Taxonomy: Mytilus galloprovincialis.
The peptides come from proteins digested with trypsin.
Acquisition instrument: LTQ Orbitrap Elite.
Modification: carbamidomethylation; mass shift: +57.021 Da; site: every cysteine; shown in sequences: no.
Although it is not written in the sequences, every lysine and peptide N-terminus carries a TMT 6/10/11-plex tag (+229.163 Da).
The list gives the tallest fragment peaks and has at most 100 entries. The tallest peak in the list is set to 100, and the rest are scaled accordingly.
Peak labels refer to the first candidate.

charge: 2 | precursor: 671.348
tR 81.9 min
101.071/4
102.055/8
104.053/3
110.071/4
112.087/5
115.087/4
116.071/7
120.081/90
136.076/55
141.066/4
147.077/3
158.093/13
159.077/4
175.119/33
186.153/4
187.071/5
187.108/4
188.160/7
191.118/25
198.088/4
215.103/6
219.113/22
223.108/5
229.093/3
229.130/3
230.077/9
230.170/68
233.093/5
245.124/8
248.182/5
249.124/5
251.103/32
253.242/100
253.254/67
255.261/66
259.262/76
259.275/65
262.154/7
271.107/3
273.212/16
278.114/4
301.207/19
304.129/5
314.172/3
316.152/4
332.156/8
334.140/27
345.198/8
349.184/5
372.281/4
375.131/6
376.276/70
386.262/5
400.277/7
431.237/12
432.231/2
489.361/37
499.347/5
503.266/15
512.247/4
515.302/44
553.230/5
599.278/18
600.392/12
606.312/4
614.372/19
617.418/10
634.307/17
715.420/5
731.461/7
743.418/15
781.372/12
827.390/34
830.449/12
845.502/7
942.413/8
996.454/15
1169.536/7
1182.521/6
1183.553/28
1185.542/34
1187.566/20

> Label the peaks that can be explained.
y1 = 175.119, y2 = 262.154, y3 = 349.184, y4 = 512.247, y5 = 599.278, y7 = 827.390, y8 = 942.413, b1 = 301.207, b2 = 400.277, b3 = 515.302, b4 = 614.372, b5 = 743.418, b6 = 830.449, y1-NH3 = 158.093, y2-NH3 = 245.124, y3-NH3 = 332.156, a1 = 273.212, a2 = 372.281, a5 = 715.420, internal VDV = 314.172, internal VES = 316.152, immonium E = 102.055, immonium R-NH3 = 112.087, immonium Y = 136.076, cleaved tag = 230.170

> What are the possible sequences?
AVDVESYSSR
Match confidence: almost certain
Other candidates: none close

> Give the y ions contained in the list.
y1, y2, y3, y4, y5, y7 and y8.

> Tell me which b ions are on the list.
b1, b2, b3, b4, b5 and b6.

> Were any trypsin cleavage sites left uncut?
No missed cleavages.